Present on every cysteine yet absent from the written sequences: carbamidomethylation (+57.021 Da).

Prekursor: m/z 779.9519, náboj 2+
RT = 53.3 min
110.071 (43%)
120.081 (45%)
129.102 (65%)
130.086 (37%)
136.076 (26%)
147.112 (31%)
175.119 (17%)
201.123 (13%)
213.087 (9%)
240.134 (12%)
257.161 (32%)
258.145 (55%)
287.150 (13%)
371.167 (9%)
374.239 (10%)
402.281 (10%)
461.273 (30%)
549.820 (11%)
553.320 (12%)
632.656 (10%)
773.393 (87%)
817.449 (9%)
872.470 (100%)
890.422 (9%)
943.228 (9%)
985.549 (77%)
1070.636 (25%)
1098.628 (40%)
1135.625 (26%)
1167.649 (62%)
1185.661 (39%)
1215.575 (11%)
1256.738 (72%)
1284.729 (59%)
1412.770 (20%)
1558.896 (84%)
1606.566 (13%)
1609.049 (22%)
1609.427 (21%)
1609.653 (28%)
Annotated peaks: 147.112 y1, 374.239 y3, 461.273 y4, 773.393 b7, 872.470 b8, 985.549 b9, 1098.628 b10, 549.820 b10++, 1185.661 b11, 1284.729 b12, 129.102 y1-H2O, 130.086 y1-NH3, 257.161 y2-H2O, 258.145 y2-NH3, 287.150 b2-NH3, 1167.649 b11-H2O, 1070.636 a10, 1256.738 a12, 1558.896 p, 201.123 internal LS, 120.081 immonium F
Best candidate: FRVPTGDVLLSVQK
Est. probability: 0.99
Other contenders: none close
Modified residues: none
Elemental formula: C71H119N19O20
Intensity explained: 76%
Bond coverage: 7 of 13
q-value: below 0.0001
Precursor neutral mass: 1557.889 Da

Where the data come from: The sample comes from Schistosoma mansoni. Experimental condition: material: esophageal fragment; time: adult, 45 days after mouse infection. The enzyme used for digestion was trypsin.